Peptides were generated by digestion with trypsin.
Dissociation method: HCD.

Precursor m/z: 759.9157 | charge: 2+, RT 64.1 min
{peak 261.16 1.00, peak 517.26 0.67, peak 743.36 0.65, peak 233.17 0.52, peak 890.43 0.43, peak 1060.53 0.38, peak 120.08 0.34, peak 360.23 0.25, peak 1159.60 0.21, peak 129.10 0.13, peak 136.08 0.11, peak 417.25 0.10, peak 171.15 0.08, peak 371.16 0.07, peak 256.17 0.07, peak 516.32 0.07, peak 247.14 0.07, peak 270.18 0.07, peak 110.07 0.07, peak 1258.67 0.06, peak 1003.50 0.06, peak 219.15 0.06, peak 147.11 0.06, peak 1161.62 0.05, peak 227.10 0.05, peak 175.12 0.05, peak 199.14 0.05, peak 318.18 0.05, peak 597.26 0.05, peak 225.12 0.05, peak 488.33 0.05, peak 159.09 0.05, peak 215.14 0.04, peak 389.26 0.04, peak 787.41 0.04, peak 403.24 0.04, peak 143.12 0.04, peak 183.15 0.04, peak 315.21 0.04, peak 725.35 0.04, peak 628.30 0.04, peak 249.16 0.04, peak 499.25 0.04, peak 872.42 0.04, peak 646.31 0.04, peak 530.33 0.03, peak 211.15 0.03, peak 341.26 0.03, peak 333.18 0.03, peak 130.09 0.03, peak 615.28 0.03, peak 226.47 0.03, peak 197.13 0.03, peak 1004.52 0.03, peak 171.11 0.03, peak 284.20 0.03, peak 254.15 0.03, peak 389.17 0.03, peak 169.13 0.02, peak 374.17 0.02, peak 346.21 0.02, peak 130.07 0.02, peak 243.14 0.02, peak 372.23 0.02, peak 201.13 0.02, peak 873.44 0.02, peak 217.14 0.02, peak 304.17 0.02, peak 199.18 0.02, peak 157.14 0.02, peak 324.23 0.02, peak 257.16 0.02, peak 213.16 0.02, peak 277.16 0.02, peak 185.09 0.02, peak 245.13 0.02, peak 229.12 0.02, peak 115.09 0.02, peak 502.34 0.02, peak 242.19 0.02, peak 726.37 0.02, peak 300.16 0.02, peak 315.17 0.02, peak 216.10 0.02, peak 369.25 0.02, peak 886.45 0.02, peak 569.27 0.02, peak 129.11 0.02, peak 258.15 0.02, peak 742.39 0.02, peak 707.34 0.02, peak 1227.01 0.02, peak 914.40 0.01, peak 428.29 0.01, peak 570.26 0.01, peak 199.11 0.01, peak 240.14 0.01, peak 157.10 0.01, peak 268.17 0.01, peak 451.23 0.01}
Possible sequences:
1. IFVVGIFPEPSGEK [99%]
PTMs: none; Formula: C73H111N15O20; Calculated mass: 1517.8130 Da; Precursor mass error: +2.5 ppm; Matched intensity: 80%; Cleavages seen: 10 of 13
Assignments:
120.08 imm. F
129.10 y1-H2O+
130.09 y1-NH3+
143.12 int(GI-CO)
147.11 y1+
157.10 int(VG)
171.11 int(GI)
171.15 int(VV-CO)
185.09 int(PS)
199.11 int(PE-CO)
199.14 int(VV)
217.14 int(FP-CO)
219.15 int(FV-CO)
227.10 int(PE)
233.17 a2+
245.13 int(FP)
247.14 int(FV)
256.17 int(VVG)
258.15 y2-H2O+
261.16 b2+
270.18 int(VGI)
315.17 y3-H2O+
318.18 int(GIF)
333.18 y3+
346.21 int(FVV)
360.23 b3+
369.25 int(VVGI)
371.16 int(EPSG)
374.17 int(FPE)
403.24 int(FVVG)
417.25 int(VGIF)
488.33 a5+
499.25 y5-H2O+
516.32 b5+
517.26 y5+
597.26 int(PEPSGE)
628.30 y6-H2O+
646.31 y6+
725.35 y7-H2O+
743.36 y7+
872.42 y8-H2O+
890.43 y8+
1060.53 y10+
1159.60 y11+
1258.67 y12+